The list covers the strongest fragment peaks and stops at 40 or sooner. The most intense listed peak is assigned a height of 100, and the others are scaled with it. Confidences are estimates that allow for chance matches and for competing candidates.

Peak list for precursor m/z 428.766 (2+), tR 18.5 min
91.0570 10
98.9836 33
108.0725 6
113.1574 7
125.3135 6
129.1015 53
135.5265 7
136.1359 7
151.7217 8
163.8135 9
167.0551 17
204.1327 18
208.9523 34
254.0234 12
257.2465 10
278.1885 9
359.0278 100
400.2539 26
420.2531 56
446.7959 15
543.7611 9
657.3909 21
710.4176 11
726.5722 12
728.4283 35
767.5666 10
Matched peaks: 204.1327 [y2]; 400.2539 [y4]; 657.3909 [y6]; 728.4283 [y7]; 710.4176 [b7]; 129.1015 [y1-18]; 420.2531 [parent-17^2]
Top hit: KAEKPVGK [99%]
PTMs: none
Chemical formula: C38H69N11O11
Cleavages seen: 5 of 7
Neutral mass: 855.517 Da
Residues whose order the peaks leave open: E3-K4, P5-V6

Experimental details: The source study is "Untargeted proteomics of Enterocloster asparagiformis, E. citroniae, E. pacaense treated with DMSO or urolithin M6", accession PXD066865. Conditions of this sample: material: cell lysate; treatment: vehicle (DMSO); time: 4 h. The protein sample was treated with trypsin for digestion. MS instrument: Orbitrap Fusion.